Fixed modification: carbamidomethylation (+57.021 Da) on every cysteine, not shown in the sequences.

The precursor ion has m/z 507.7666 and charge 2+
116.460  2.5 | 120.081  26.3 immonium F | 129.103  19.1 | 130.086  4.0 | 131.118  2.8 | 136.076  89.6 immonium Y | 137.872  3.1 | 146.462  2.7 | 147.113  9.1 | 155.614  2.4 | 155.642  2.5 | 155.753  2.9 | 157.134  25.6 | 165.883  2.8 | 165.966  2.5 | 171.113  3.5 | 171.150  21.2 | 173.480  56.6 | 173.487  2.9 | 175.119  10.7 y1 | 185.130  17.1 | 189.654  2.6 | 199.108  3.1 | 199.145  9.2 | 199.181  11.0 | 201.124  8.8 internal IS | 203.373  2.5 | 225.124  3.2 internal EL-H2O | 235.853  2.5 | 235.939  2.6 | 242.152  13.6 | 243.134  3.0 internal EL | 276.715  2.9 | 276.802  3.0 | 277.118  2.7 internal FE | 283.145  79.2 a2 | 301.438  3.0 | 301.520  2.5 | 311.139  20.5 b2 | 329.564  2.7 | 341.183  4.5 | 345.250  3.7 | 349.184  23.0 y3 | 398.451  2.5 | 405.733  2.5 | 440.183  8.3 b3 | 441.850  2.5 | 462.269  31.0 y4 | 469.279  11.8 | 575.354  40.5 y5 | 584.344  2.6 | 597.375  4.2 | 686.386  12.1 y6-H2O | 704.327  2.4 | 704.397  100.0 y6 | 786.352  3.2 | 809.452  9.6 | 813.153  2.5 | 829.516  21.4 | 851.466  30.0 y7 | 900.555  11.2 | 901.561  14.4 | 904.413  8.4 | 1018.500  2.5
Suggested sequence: YFELISSR [99%]
Elemental formula: C47H71N11O14
Theoretical neutral mass: 1013.5182 Da
Mass error: +0.4 ppm
Cleavages seen: 6 of 7
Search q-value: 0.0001
Protein: Tyrosine--tRNA ligase (tyrS, Q72DH6)
Position in protein: 259-266
Organism: Nitratidesulfovibrio vulgaris
Precursor neutral mass: 1013.519 Da
Likely interfering peptide: LAGSNLLVVK, 2+, precursor 507.32. Ions: y1 147.113, b2 185.130, b3 242.152, y3 345.250, y8 829.516, y9 900.555

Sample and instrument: Sample: Nitratidesulfovibrio vulgaris str. Hildenborough. The sample: strain: Hildenborough DSM 644; material: whole cell pellet; treatment: no sulfamethoxazole; dose: 0 µM; medium: hydrogen, acetate, sulfate; time: day 31, late stationary phase; extract: tryptic digest of crude extract. Protease used: trypsin. Instrument: Orbitrap Fusion; fragmentation: HCD.